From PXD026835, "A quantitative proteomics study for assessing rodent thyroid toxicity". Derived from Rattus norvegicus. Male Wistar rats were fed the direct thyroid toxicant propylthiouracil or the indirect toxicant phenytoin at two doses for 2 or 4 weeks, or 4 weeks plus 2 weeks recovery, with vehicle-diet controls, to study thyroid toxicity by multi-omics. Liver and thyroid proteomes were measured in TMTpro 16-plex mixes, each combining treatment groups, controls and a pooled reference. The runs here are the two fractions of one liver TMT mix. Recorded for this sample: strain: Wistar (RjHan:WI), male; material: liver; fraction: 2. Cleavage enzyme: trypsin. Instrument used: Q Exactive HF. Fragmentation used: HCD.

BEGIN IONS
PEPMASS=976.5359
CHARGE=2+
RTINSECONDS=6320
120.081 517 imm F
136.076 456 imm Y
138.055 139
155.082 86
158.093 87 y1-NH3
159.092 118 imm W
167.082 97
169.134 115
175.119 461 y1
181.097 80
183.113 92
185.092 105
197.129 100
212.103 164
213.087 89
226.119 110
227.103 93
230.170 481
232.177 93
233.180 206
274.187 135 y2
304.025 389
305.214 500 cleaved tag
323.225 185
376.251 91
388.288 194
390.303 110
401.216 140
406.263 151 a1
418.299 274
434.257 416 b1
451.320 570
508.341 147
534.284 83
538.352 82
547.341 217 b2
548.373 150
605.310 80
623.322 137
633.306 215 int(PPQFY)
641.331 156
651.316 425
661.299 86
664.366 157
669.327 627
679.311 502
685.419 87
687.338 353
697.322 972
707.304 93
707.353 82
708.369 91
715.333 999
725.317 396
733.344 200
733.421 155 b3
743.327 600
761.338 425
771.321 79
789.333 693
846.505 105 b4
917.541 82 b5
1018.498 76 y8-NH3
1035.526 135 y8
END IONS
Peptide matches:
  (tmtpro)-EIWLAPPQFYEVR 99%
Chemical formula: C88[13C]7H139N19[15N]2O23 | Mass error: +2.3 ppm | Matched intensity: 25% | Bond coverage: 7 of 12 | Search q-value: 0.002 | Order not fixed by the main ion series: P6-E11